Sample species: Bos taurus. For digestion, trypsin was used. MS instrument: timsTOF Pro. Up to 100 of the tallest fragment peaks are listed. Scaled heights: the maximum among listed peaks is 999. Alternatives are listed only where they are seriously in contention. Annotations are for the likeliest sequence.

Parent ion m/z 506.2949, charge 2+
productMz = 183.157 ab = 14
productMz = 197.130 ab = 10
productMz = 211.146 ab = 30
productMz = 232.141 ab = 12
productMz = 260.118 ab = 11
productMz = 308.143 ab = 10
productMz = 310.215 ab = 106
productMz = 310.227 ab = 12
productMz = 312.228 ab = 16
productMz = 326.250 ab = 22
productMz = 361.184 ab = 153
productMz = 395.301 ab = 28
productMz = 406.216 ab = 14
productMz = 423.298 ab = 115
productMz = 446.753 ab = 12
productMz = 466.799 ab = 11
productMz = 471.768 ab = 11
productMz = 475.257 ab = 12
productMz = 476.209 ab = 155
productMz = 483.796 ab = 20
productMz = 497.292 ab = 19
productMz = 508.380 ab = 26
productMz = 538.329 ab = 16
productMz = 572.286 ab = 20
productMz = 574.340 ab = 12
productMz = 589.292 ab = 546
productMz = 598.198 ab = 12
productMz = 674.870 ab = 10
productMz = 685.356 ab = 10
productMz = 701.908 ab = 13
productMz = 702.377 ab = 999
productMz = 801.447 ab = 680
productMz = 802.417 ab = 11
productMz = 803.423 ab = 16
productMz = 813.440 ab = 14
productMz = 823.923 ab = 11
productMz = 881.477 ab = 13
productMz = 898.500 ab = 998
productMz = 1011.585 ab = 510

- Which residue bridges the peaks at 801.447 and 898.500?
  The two peaks differ by 97.053; this matches proline (P), residue mass 97.053.

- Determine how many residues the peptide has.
  Peptide length = 9 residues.

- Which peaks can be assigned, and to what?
  197.130 → internal PV
211.146 → b2
232.141 → y2
310.215 → b3
361.184 → y3
395.301 → a4
423.298 → b4
476.209 → y4
497.292 → p-H2O^2+
538.329 → internal PVLLD
589.292 → y5
685.356 → y6-NH3
702.377 → y6
801.447 → y7
881.477 → y8-NH3
898.500 → y8
1011.585 → p

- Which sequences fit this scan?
  LPVLLDEGR, probability 0.99

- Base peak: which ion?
  Peak m/z 702.377 -> y6: the last 6 residues (LLDEGR), charge 1+.